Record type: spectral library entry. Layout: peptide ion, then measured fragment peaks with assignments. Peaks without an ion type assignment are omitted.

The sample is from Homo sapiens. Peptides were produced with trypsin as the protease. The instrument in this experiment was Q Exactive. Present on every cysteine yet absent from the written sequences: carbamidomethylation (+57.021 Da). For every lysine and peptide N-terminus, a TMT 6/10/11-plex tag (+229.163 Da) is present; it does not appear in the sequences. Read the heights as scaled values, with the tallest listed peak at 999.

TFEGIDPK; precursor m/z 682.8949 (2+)
moz:120.081; ab:17; assignment:immonium F
moz:230.170; ab:412; assignment:tag ion
moz:249.123; ab:13; assignment:internal-FE-CO
moz:277.118; ab:15; assignment:internal-FE
moz:303.223; ab:84; assignment:a_1
moz:331.218; ab:151; assignment:b_1
moz:334.140; ab:13; assignment:internal-FEG
moz:376.276; ab:124; assignment:y_1
moz:450.291; ab:49; assignment:a_2
moz:455.318; ab:14; assignment:y_2-H2O
moz:460.276; ab:16; assignment:b_2-H2O
moz:473.328; ab:999; assignment:y_2
moz:478.286; ab:85; assignment:b_2
moz:579.333; ab:65; assignment:a_3
moz:588.355; ab:33; assignment:y_3
moz:607.328; ab:135; assignment:b_3
moz:636.355; ab:11; assignment:a_4
moz:664.350; ab:177; assignment:b_4
moz:749.439; ab:81; assignment:a_5
moz:758.460; ab:23; assignment:y_5
moz:777.434; ab:66; assignment:b_5
moz:874.450; ab:25; assignment:b_6-H2O
moz:892.461; ab:394; assignment:b_6
moz:1034.572; ab:13; assignment:y_7
Reliability: high

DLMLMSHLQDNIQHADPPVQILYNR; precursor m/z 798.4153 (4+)
moz:110.071; ab:668; assignment:immonium H
moz:175.119; ab:60; assignment:y_1
moz:197.103; ab:34; assignment:internal-SH-CO
moz:209.103; ab:37; assignment:internal-HA
moz:225.098; ab:38; assignment:internal-SH
moz:230.170; ab:179; assignment:tag ion
moz:242.150; ab:35; assignment:internal-LQ
moz:294.181; ab:34; assignment:internal-PPV
moz:324.130; ab:81; assignment:internal-HAD
moz:325.187; ab:61; assignment:internal-PVQ
moz:345.197; ab:62; assignment:b_1
moz:422.240; ab:60; assignment:internal-PPVQ
moz:430.287; ab:36; assignment:a_2
moz:458.281; ab:91; assignment:b_2
moz:471.220; ab:39; assignment:internal-LQDN
moz:535.325; ab:50; assignment:internal-PPVQI
moz:565.309; ab:62; assignment:y_4
moz:585.815; ab:63; assignment:b_8++
moz:589.322; ab:200; assignment:b_3
moz:648.408; ab:39; assignment:internal-PPVQIL
moz:678.393; ab:74; assignment:y_5
moz:702.406; ab:250; assignment:b_4
moz:789.432; ab:39; assignment:y_6-NH3
moz:806.452; ab:120; assignment:y_6
moz:833.447; ab:198; assignment:b_5
moz:902.466; ab:103; assignment:b_6-H2O
moz:905.521; ab:80; assignment:y_7
moz:920.478; ab:290; assignment:b_6
moz:1002.575; ab:244; assignment:y_8
moz:1029.541; ab:108; assignment:a_7
moz:1039.528; ab:51; assignment:b_7-H2O
moz:1057.538; ab:206; assignment:b_7
moz:1082.603; ab:97; assignment:y_9-NH3
moz:1099.628; ab:999; assignment:y_9
moz:1214.652; ab:44; assignment:y_10
moz:1298.682; ab:77; assignment:b_9
moz:1413.708; ab:179; assignment:b_10
moz:1499.755; ab:88; assignment:b_24-H2O++
moz:1510.728; ab:51; assignment:b_11-NH3
moz:1527.752; ab:313; assignment:b_11
moz:1612.841; ab:75; assignment:a_12
moz:1640.838; ab:110; assignment:b_12
moz:1768.906; ab:97; assignment:b_13
moz:2092.017; ab:59; assignment:b_16
Reliability: high